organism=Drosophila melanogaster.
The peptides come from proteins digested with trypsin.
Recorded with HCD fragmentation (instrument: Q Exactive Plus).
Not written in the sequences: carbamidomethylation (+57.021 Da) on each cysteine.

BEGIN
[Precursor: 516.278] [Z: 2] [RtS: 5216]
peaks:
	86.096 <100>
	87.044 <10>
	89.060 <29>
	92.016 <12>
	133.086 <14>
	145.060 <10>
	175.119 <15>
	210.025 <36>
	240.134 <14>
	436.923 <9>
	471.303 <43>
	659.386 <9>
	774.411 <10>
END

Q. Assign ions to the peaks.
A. y_1 +R = 175.119; y_4 +PAK = 471.303; y_6 +ST = 659.386; y_7 +D = 774.411; b_2 +GS = 145.060; b_3-18 = 240.134; immonium L/I = 86.096

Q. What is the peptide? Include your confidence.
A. GSLDSTPAKR (prob. 99%)

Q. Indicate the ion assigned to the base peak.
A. mz=86.096; ion=immonium L/I; description=the immonium ion of leucine or isoleucine

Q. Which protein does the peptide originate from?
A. GM06687p (Lint-1, Q95S76), residues 219 to 228.

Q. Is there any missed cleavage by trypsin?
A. Yes, 1; the enzyme did not cut after K9.